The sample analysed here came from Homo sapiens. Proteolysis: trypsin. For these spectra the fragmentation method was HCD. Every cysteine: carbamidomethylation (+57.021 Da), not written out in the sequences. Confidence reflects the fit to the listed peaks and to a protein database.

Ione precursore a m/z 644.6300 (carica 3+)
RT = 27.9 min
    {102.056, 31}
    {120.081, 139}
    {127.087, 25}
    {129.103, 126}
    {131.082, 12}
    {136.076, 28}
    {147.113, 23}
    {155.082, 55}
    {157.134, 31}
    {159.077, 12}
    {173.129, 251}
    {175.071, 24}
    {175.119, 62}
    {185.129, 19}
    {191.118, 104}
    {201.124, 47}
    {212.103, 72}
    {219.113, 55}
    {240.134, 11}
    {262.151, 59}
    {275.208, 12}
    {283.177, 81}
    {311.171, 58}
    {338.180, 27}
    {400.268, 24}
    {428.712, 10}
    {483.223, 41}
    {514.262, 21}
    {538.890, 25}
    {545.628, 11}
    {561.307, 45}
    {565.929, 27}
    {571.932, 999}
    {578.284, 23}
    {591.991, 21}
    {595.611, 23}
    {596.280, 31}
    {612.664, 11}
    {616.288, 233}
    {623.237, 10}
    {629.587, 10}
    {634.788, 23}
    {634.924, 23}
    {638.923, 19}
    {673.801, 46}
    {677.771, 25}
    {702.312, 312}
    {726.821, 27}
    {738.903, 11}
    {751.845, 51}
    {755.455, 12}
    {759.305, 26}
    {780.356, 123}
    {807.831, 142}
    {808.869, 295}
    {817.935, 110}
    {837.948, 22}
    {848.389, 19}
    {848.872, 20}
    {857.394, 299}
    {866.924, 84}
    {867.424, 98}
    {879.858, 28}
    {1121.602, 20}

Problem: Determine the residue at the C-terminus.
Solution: Arginine, i.e. R.

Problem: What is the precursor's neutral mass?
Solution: (m/z − 1.00728) × 3 = 1930.868 Da.

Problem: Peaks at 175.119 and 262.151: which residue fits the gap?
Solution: Spacing 87.032 -> serine (S), residue mass 87.032.

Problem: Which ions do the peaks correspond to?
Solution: 102.056 is immonium E, 120.081 is immonium F, 175.119 is y1, 191.118 is a2, 212.103 is int PGG, 219.113 is b2, 262.151 is y2, 311.171 is int PGGV, 338.180 is y5^2, 483.223 is int PGGVGD, 571.932 is y17^3, 595.611 is y18^3, 616.288 is y11^2, 673.801 is y12^2, 702.312 is y13^2, 751.845 is y14^2, 780.356 is y15^2, 808.869 is y16^2, 848.389 is y17-18^2, 857.394 is y17^2

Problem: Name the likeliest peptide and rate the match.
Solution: {"FAPGGVGDSGPGEEQRESR": "90%"}